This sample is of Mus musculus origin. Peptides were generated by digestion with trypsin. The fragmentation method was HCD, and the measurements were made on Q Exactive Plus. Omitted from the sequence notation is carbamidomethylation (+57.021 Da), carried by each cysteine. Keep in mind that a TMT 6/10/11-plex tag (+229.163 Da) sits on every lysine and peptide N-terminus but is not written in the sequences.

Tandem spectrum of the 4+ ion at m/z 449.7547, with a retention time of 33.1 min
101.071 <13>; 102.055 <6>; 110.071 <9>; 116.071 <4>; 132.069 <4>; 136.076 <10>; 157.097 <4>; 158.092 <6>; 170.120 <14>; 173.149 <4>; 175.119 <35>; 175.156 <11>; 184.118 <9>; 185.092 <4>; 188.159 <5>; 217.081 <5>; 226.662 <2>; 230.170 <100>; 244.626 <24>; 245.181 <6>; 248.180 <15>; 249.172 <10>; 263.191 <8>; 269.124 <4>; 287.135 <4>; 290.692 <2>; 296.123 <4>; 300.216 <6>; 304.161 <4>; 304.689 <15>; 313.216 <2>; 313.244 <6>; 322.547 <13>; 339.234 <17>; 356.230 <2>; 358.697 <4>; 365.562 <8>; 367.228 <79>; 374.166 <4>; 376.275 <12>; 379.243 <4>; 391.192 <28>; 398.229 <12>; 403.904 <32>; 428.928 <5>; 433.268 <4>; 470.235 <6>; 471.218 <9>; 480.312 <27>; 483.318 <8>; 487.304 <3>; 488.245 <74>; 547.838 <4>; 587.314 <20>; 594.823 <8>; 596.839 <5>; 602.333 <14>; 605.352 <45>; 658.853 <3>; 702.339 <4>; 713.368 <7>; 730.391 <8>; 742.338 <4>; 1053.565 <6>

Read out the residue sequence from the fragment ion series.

For the precursor at m/z 449.7547 in charge state 4+, the neutral mass is 1794.990 Da.

Reading from the C-terminal end, the y series starts at water plus a proton (19.018):
y1 175.119: +156.101 = R
y2 304.161: +129.042 = E
y3 391.192: +87.031 = S
y4 488.245: +97.053 = P
y5 587.314: +99.069 = V
y6 702.339: +115.025 = D
Last y ion to MH+: 1093.66 = an unread stretch

b series (read from the N-terminus; start 1.007, a proton):
b1 367.228: +366.221 = H with the terminal +229.16
b2 480.312: +113.084 = L/I

b 480.312 plus y 702.339 differs from the neutral mass plus two protons by 614.35 = an unread stretch

Sequence with mass gaps: HL<gap 614.35>DVPSER. L stands for leucine or isoleucine, which have the same mass.

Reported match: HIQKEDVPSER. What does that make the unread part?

614.35 Da is QK[TMT6plex]E, whose residues add up to 614.359.
The peptide's calculated mass is 1794.999 Da.

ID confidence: 99%
Peak labels: 101.07: imm. Q | 102.06: imm. E | 110.07: imm. H | 157.10: int(PS-CO) | 158.09: y1-NH3 | 175.12: y1 | 184.12: b1++ | 185.09: int(PS) | 217.08: int(SE) | 230.17: cleaved tag | 244.63: y4++ | 287.14: y2-NH3 | 304.16: y2 | 304.69: b3++ | 322.55: b4+++ | 339.23: a1 | 365.56: b5+++ | 367.23: b1 | 374.17: y3-NH3 | 391.19: y3 | 403.90: b6+++ | 470.24: y4-H2O | 471.22: y4-NH3 | 480.31: b2 | 483.32: b4++ | 487.30: int(KE) | 488.25: y4 | 547.84: b5++ | 587.31: y5 | 594.82: y8++ | 596.84: b6-NH3++ | 602.33: int(KED) | 605.35: b6++ | 658.85: y9++ | 702.34: y6 | 730.39: int(QKED)